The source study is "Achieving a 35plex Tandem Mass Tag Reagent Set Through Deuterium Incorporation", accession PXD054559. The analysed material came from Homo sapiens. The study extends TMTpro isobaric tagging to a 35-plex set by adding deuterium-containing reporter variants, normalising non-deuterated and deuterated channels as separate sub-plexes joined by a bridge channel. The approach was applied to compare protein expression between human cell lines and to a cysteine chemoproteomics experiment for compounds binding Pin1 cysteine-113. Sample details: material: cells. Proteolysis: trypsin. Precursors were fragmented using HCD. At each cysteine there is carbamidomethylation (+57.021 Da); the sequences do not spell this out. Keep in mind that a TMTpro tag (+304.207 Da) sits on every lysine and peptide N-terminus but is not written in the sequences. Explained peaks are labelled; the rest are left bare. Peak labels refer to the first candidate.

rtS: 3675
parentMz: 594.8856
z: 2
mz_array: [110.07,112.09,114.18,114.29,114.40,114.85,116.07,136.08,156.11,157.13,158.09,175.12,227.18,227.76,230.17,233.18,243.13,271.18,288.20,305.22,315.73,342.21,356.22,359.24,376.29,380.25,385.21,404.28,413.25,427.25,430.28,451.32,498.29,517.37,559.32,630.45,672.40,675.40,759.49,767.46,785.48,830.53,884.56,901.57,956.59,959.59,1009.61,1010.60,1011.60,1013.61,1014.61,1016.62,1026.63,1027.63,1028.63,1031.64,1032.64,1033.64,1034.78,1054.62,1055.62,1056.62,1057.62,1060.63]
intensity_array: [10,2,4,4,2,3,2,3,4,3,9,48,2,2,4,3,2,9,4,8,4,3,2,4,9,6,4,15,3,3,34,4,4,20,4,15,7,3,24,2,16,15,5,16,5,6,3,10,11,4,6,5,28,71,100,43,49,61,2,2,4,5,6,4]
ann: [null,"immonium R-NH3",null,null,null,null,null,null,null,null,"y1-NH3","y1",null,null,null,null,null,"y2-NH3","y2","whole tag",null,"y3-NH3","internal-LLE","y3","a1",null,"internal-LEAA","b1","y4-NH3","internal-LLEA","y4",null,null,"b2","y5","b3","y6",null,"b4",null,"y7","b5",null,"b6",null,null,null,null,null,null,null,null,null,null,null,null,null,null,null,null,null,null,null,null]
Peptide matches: {"VLLEAAIR": "confident"}
Modifications: only the fixed ones
Chemical formula: C48[13C]7H98N12[15N]2O14
Calculated monoisotopic mass: 1187.7562 Da
Protein: Cytoplasmic aconitate hydratase (ACO1, P21399)
Precursor neutral mass: 1187.757 Da